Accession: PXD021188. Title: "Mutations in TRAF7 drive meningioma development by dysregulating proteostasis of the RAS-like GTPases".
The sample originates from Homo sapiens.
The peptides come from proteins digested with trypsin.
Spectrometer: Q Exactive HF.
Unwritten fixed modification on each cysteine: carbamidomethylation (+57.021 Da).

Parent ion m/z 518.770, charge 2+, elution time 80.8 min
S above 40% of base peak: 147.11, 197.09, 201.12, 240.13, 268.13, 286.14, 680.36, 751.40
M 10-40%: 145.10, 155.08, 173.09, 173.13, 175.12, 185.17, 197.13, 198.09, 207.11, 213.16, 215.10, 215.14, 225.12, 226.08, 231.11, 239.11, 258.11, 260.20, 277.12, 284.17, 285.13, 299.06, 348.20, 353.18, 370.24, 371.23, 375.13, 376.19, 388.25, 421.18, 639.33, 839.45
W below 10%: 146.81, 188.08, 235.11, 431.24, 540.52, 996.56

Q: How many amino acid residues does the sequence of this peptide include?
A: Residues: 9.

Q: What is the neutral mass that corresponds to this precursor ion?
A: With 1.00728 as the proton mass, (m/z − 1.00728) × 2 = 1035.525 Da.

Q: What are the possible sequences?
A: [Acetyl]-ATAAYEQLK
ID confidence: 99%
Other possibilities: n/a

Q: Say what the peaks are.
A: {"145.10": "int. TA-CO", "147.11": "y_1", "155.08": "int. TA-H2O", "173.09": "int. TA", "197.09": "b_2-H2O", "207.11": "int. AY-CO", "215.10": "b_2", "235.11": "int. AY", "258.11": "int. EQ", "260.20": "y_2", "268.13": "b_3-H2O", "286.14": "b_3", "370.24": "y_3-H2O", "371.23": "y_3-NH3", "388.25": "y_3", "680.36": "y_5", "751.40": "y_6"}

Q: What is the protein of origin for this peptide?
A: Phosphatidylinositol-3-phosphatase SAC1 (SACM1L, Q9NTJ5), residues 2 to 10.

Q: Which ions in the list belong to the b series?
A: b2 and b3.

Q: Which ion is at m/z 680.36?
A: Assignment for m/z 680.36: y_5, i.e. the last 5 residues (YEQLK), charge 1+.